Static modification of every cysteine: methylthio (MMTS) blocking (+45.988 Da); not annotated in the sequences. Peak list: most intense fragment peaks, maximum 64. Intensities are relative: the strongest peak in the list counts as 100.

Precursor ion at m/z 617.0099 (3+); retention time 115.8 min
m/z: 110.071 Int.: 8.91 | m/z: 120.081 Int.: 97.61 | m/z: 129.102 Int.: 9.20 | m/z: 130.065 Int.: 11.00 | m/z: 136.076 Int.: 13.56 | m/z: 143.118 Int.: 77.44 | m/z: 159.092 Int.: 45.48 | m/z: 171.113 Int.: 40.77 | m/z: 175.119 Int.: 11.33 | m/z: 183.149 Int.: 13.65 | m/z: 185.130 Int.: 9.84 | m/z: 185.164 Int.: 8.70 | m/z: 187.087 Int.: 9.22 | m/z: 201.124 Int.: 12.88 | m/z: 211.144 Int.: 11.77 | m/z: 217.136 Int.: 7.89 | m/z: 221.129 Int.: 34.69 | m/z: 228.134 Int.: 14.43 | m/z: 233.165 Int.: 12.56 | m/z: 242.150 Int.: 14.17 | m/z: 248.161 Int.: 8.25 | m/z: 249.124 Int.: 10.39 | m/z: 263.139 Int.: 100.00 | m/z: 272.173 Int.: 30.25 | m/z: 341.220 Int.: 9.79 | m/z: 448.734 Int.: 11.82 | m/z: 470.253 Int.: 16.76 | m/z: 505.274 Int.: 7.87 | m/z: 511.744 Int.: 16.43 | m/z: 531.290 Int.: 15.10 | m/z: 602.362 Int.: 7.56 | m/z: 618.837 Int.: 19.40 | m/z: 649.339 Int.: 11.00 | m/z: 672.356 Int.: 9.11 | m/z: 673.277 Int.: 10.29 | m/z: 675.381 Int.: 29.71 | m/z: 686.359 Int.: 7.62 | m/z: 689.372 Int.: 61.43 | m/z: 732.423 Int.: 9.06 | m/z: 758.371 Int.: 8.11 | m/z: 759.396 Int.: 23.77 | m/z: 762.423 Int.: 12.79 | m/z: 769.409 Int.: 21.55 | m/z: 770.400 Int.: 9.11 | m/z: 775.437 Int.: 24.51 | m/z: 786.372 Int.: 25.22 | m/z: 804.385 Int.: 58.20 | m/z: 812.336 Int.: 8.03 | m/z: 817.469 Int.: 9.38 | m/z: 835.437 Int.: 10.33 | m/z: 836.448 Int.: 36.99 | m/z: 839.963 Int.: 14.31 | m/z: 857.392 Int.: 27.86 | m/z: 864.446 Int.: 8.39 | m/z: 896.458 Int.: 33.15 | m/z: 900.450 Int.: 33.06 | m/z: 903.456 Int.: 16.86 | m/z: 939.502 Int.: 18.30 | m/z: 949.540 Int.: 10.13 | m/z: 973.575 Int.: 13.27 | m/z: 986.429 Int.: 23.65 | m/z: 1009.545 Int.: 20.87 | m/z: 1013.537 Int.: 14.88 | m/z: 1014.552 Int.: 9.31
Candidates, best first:
#1 GLESIINIIHSSLAEPR, secure, 99%
Mods: none
Calculated mass: 1848.0105 Da
Bonds covered: 10 of 16
From protein: Fatty acid synthase (Fasn, P12785)
Residues: 2483-2499
Observed mass: 1848.008 Da
Stretches of unproven order: G1-L2, S4-I5, N7-I8, S12-E15
Peaks accounted for:
y1	175.119
y2	272.173
y6	672.356
y7	759.396
y8	896.458
y8^2	448.734
y9	1009.545
y9^2	505.274
y11^2	618.837
y12^2	675.381
y14^2	775.437
y15^2	839.963
b2	171.113
a2	143.118
int IIN	341.220
imm H	110.071

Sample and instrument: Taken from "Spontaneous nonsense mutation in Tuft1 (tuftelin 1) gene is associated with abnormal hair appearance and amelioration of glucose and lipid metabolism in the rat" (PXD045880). Material from Rattus norvegicus was analysed. Experimental condition: strain: BXH6 recombinant inbred; material: liver; genotype: Tuft1 nonsense mutant. The protein sample was treated with trypsin for digestion. The spectra come from Orbitrap Exploris 480, and fragmentation was by HCD.